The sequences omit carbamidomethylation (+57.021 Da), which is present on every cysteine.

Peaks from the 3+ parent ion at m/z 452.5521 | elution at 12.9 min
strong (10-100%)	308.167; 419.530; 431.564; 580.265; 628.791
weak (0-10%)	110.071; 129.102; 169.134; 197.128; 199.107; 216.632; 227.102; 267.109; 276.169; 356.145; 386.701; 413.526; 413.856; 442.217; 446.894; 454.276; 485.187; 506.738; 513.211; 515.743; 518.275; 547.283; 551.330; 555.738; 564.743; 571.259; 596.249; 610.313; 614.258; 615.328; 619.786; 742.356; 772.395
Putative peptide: VPEEEPQDREK
Confidence: 0.99
Modified residues: none
Formula: C56H90N16O23
Precursor mass error: -1.5 ppm
Bond coverage: 6 of 10
Precursor neutral mass: 1354.634 Da
Order not fixed by the main ion series: P6-Q7, R9-K11
Peak identities: 419.530 = y10^3; 628.791 = y10^2; 580.265 = y9^2; 386.701 = y6^2; 571.259 = y9-H2O^2; 129.102 = y1-H2O; 515.743 = y8^2; 772.395 = y6; 485.187 = int. PEEE; 169.134 = a2; 619.786 = y10-H2O^2; 197.128 = b2; 547.283 = y4; 356.145 = int. PEE; 506.738 = y8-H2O^2; 216.632 = y3^2; 442.217 = y7-H2O^2

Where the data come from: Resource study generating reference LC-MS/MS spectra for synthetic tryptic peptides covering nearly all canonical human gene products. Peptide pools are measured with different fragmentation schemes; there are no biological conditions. Recorded for this sample: run type: standard. The fragmentation method was HCD. The peptides are synthetic standards.